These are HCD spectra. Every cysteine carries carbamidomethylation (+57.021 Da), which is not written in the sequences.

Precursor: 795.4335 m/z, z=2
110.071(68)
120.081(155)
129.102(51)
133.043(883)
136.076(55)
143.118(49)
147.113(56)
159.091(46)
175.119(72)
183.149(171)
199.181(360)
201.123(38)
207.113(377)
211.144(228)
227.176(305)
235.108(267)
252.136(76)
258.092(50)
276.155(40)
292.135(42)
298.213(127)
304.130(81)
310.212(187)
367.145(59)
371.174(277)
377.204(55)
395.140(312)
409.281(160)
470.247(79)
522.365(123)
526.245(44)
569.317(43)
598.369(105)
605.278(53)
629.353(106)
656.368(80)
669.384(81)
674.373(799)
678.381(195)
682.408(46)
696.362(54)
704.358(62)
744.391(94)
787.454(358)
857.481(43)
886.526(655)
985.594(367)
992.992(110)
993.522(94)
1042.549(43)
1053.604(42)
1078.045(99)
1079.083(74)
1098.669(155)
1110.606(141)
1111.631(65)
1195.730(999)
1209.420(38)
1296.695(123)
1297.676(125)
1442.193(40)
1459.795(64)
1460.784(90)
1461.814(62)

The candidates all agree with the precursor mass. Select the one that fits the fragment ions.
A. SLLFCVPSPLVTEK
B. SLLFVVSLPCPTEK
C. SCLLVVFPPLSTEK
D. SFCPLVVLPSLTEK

Option D. Matches (b and y ions) = 4 for A, 4 for B, 4 for C and 14 for D.

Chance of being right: 99%
Fragment ions: 120.08 = imm F | 129.10 = y1-H2O | 133.04 = imm C(cam) | 147.11 = y1 | 183.15 = internal-PL-CO | 201.12 = internal-SL | 207.11 = a2 | 211.14 = internal-PL | 235.11 = b2 | 258.09 = internal-CP | 276.16 = y2 | 310.21 = internal-PLV | 367.15 = a3 | 371.17 = internal-CPL | 377.20 = y3 | 395.14 = b3 | 409.28 = internal-PLVV | 470.25 = internal-CPLV | 522.37 = internal-PLVVL | 598.37 = y11++ | 605.28 = b5 | 656.37 = y6-H2O | 669.38 = y12-H2O++ | 674.37 = y6 | 678.38 = y12++ | 787.45 = y7 | 886.53 = y8 | 985.59 = y9 | 1098.67 = y10 | 1195.73 = y11 | 1296.70 = b12-H2O